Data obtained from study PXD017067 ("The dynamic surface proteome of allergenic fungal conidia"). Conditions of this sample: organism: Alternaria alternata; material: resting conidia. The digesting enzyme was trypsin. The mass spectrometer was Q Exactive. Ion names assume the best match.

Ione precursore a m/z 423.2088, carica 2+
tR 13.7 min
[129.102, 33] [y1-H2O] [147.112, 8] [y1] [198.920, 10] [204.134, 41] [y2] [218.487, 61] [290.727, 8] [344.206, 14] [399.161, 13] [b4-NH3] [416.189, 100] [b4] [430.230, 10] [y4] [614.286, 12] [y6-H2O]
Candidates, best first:
1. RGSDPEGK (prob. 0.80)